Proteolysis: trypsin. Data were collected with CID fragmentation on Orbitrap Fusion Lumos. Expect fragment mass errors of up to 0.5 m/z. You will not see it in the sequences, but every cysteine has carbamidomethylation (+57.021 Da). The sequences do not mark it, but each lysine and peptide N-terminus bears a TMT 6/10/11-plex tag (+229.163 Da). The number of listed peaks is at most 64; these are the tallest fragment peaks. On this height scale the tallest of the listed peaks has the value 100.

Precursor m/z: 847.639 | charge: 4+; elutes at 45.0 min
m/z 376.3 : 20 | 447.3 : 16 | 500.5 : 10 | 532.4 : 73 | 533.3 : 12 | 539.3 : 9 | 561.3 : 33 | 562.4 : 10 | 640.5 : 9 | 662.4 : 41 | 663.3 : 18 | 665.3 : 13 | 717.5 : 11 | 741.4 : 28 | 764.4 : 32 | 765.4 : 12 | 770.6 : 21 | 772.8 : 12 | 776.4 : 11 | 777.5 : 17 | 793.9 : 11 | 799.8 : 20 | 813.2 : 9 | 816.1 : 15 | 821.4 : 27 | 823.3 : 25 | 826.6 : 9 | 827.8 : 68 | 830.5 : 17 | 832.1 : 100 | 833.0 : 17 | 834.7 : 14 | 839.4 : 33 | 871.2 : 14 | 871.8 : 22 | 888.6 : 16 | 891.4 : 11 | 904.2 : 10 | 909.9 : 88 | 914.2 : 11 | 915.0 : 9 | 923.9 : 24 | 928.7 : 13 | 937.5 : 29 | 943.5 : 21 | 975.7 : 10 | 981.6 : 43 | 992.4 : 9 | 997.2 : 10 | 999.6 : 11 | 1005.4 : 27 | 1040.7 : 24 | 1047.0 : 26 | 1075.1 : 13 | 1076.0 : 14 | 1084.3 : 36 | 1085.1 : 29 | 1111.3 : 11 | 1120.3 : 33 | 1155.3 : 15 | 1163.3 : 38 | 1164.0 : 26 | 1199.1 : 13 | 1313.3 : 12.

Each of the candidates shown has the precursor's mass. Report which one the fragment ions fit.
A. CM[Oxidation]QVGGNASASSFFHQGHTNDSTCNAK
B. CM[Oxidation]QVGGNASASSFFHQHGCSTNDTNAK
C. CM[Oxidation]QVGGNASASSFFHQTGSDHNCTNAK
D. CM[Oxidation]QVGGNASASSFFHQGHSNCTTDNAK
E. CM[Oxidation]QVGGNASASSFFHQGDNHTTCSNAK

Answer: B
Looking at matched b and y ions, we get 19 for A, 24 for B, 17 for C, 19 for D and 18 for E.

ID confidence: confident, 99%
Ion assignments: 376.3: y1, 447.3: y2, 532.4: b8^2+, 561.3: y3, 562.4: y3 iso1, 662.4: y4, 663.3: y4 iso1, 665.3: b3, 764.4: b4, 765.4: b4 iso1, 777.5: y5, 821.4: b5, 891.4: y6, 914.2: b15^2+, 923.9: y14^2+, 992.4: b7 or y7, 997.2: y15^2+, 1040.7: y16^2+, 1075.1: b18^2+ or y17-H2O^2+, 1084.3: y17^2+, 1155.3: b19^2+, 1163.3: y19^2+